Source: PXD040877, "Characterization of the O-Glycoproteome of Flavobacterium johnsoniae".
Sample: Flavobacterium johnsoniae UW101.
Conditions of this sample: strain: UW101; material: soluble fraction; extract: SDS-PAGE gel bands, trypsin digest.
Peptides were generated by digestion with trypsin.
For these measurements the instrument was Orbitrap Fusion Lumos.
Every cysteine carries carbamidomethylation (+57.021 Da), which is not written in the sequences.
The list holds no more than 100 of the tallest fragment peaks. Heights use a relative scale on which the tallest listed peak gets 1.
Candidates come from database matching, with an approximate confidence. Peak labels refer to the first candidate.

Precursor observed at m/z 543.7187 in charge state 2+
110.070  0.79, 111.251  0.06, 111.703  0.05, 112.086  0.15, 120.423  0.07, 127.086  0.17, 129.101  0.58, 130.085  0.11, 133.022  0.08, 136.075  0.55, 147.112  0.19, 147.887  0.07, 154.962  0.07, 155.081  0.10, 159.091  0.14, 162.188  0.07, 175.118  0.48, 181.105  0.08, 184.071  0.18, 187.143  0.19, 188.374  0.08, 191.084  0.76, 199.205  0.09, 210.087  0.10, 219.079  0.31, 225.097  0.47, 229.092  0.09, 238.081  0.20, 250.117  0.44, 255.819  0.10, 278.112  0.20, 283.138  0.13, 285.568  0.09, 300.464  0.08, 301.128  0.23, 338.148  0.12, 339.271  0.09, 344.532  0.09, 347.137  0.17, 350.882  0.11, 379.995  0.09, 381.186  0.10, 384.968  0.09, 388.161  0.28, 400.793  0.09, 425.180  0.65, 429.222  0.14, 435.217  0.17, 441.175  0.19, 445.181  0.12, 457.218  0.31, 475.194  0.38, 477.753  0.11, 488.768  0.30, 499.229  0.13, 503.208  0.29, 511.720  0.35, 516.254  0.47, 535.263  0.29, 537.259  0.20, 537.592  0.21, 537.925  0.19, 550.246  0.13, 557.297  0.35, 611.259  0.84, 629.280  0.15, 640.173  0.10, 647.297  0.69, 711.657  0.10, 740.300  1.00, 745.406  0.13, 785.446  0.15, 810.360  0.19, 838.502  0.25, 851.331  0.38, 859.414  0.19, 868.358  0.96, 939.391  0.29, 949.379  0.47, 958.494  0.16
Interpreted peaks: 175.118: y1 +R | 338.148: y2 +M(diox) | 425.180: y3 +S | 611.259: y4 +W | 740.300: y5 +E | 868.358: y6 +Q | 939.391: y7 +A | 219.079: b2 +M(ox)A | 347.137: b3 +Q | 851.331: y6-NH3 | 155.081: b2-CH4SO | 283.138: b3-CH4SO | 191.084: a2 | 511.720: precursor-CH4SO^2+ | 112.086: imm(R-NH3) | 159.091: imm(W)
Sequences that fit:
#1 M(ox)AQEWSM(diox)R [0.90]
PTMs: oxidation on M1 and dioxidation on M7 | Elemental formula: C43H67N13O16S2 | Precursor error: -3.8 ppm | Bonds covered: 7 of 7 | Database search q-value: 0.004 | Protein: DNA gyrase subunit A (gyrA, A5FGR8) | Taxon: Flavobacterium johnsoniae | Measured neutral mass: 1085.423 Da | Residues the ladder does not order: none